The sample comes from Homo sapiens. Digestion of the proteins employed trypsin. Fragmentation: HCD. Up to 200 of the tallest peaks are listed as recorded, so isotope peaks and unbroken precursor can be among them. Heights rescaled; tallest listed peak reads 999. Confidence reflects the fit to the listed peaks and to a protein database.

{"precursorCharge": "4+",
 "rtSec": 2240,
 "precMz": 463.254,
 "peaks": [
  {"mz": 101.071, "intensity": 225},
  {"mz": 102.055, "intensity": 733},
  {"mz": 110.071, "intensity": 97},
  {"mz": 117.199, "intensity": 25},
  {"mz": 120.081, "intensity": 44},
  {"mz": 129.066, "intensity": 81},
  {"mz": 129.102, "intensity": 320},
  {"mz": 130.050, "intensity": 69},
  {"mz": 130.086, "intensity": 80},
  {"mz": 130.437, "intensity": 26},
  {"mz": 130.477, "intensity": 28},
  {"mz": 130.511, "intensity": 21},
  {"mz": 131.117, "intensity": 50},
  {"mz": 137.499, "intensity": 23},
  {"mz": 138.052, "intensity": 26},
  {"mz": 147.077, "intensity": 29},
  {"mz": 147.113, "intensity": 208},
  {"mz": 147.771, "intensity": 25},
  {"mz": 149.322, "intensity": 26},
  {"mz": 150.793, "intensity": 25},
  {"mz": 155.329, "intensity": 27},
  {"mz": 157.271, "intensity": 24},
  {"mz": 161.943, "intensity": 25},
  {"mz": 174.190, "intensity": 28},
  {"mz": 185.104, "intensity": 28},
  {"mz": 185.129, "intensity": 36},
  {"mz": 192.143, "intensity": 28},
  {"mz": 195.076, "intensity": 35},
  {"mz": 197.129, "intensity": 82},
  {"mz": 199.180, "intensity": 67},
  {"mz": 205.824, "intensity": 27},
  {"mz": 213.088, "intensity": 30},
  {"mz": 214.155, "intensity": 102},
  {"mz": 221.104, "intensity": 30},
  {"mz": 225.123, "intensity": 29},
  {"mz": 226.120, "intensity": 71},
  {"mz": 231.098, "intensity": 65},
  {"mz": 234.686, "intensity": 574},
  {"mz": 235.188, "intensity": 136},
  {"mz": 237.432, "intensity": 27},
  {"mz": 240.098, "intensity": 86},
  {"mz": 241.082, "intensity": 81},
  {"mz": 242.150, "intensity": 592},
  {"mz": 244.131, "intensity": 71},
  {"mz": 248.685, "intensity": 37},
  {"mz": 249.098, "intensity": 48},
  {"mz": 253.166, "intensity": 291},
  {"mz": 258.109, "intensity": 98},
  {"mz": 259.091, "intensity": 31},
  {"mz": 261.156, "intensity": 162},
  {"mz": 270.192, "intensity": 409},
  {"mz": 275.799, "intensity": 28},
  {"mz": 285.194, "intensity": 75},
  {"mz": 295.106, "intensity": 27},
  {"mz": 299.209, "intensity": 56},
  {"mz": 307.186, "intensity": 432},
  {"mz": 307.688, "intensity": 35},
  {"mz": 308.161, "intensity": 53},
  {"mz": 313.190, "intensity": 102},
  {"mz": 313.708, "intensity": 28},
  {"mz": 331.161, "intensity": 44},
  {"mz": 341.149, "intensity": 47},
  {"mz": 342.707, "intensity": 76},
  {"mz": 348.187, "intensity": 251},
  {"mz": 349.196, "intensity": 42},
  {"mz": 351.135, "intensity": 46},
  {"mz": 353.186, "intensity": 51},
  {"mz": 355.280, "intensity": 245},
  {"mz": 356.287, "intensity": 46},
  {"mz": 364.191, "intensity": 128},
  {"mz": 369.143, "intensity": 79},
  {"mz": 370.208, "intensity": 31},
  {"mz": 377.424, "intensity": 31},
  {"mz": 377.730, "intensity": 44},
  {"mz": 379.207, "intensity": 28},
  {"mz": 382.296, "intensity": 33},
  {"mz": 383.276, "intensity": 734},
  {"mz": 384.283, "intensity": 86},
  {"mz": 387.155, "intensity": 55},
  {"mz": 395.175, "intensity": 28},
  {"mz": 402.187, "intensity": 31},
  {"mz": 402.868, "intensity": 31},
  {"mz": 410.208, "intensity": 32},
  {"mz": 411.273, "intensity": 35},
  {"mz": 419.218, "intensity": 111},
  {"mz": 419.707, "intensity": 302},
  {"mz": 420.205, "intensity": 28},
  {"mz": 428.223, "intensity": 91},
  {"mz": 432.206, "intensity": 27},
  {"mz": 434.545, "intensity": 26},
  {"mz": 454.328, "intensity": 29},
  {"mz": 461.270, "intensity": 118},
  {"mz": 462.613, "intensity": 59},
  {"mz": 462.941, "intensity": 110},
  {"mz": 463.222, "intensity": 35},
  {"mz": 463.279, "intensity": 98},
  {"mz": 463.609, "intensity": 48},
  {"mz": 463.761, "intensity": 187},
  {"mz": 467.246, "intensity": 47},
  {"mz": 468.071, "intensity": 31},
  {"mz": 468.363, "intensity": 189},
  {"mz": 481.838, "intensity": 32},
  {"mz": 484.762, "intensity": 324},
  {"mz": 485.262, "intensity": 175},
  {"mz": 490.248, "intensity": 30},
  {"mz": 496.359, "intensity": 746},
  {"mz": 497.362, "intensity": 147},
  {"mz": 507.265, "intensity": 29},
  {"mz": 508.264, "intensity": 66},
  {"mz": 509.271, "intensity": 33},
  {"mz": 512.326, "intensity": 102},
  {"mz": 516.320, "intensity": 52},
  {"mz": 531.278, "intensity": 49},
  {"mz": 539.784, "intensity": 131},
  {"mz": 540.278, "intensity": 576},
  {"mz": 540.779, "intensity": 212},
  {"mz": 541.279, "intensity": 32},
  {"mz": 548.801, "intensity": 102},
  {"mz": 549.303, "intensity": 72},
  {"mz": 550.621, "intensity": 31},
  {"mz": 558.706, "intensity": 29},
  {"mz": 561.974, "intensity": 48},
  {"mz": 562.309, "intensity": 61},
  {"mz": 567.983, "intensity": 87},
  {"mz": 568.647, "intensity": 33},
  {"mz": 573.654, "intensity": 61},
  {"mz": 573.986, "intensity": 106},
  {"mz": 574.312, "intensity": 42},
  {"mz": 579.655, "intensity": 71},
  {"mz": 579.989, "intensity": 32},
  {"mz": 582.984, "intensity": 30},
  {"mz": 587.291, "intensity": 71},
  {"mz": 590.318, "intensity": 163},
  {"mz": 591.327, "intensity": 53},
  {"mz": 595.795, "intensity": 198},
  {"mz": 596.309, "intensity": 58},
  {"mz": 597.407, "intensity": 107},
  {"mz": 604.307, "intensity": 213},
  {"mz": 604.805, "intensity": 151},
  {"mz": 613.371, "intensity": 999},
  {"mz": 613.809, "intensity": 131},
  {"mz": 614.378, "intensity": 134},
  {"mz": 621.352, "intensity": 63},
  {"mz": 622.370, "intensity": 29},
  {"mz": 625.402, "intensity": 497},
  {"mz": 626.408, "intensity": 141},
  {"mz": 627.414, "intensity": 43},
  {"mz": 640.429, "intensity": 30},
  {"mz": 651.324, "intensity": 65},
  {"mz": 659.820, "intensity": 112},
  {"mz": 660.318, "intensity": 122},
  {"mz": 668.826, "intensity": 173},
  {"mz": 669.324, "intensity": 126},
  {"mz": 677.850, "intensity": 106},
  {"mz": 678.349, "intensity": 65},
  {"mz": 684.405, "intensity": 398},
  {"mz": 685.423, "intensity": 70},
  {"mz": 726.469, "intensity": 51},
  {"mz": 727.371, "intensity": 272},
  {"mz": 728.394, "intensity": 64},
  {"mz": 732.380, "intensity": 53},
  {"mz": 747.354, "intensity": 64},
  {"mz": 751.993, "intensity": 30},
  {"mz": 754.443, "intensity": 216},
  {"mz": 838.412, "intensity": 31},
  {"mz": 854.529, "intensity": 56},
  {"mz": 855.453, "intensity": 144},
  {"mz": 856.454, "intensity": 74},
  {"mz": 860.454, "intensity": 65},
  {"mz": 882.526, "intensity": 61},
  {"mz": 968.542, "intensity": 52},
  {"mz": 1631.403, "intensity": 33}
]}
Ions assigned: 147.113: y1 +K | 261.156: y2 +N | 348.187: y3 +S | 461.270: y4 +I | 590.318: y5 +E | 727.371: y6 +H | 364.191: y6++ | 428.223: y7++ +Q | 484.762: y8++ +L | 548.801: y9++ +Q | 579.655: y14+++ | 270.192: b2 +IR | 383.276: b3 +L | 192.143: b3++ | 496.359: b4 +L | 248.685: b4++ | 625.402: b5 +E | 754.443: b6 +E | 377.730: b6++ | 568.647: b14+++ | 129.102: y1-H2O | 130.086: y1-NH3 | 244.131: y2-NH3 | 331.161: y3-NH3 | 838.412: y7-NH3 | 419.218: y7-H2O++ | 419.707: y7-NH3++ | 539.784: y9-H2O++ | 540.278: y9-NH3++ | 604.307: y10-H2O++ | 668.826: y11-H2O++ | 860.454: y14-NH3++ | 253.166: b2-NH3 | 355.280: a3 | 468.363: a4 | 597.407: a5 | 214.155: internal QL-CO | 231.098: internal EE-CO | 240.098: internal EQ-H2O | 241.082: internal EE-H2O | 242.150: internal QL | 258.109: internal EQ | 259.091: internal EE | 370.208: internal QLQ | 379.207: internal LQH | 485.262: internal LLEE | 507.265: internal QLQH | 101.071: immonium Q | 102.055: immonium E | 110.071: immonium H | 356.287: a3 M+1 | 384.283: b3 M+1 | 420.205: y7-NH3++ M+1 | 497.362: b4 M+1 | 540.779: y9-NH3++ M+1 | 541.279: y9-NH3++ M+2 | 549.303: y9++ M+1 | 579.989: y14+++ M+1 | 604.805: y10-H2O++ M+1 | 626.408: b5 M+1 | 627.414: b5 M+2 | 669.324: y11-H2O++ M+1
Match: IRLLEEQLQHEISNK - 0.90
Modifications: none
Chemical formula: C80H136N24O26
Matched intensity: 57%
Protein's organism: Homo sapiens
Precursor neutral mass: 1848.987 Da